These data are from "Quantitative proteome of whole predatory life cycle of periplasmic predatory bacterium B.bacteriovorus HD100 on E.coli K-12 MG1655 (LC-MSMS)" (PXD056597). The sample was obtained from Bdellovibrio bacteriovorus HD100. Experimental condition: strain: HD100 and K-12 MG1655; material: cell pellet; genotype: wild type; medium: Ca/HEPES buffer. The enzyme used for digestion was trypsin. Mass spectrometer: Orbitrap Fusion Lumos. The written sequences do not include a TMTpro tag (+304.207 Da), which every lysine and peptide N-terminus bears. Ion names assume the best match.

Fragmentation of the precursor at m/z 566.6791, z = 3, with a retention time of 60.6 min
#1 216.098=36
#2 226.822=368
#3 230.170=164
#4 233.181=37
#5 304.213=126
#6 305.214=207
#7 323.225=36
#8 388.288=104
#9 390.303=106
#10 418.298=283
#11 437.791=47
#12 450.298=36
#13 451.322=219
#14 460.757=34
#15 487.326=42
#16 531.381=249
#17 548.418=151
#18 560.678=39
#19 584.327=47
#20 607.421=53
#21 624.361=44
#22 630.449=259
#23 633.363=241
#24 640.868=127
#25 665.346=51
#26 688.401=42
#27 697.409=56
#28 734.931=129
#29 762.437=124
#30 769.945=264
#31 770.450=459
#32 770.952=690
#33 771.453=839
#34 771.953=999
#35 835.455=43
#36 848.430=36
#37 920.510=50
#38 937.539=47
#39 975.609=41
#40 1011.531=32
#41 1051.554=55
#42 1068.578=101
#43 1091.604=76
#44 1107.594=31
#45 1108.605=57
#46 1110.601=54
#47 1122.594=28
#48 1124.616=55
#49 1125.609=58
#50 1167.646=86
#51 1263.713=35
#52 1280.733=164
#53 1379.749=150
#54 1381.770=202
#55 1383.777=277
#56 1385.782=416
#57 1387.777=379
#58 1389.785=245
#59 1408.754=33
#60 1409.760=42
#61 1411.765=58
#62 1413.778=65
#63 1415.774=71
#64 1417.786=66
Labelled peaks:
451.322 y1+
607.421 y2+
304.213 y2++
937.539 y5+
1068.578 y6+
1167.646 y7+
584.327 y7++
1280.733 y8+
640.868 y8++
418.298 b1+
531.381 b2+
630.449 b3+
1091.604 b7+
624.361 b8++
920.510 y5-NH3+
460.757 y5-NH3++
1051.554 y6-NH3+
1263.713 y8-NH3+
390.303 a1+
560.678 prec-H2O+++
305.214 intact tag
Best candidate: ILVMSQDRK
Posterior probability: 99%
Alternatives: none found
Modifications: only the fixed ones | Molecular formula: C62[13C]14H134N16[15N]4O20S | Precursor mass error: -0.0 ppm | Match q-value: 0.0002 | Source protein: Uncharacterized protein (Bd3740, Q6MH23) | Protein's organism: Bdellovibrio bacteriovorus | Precursor neutral mass: 1697.015 Da | Residues whose order the peaks leave open: S5-D7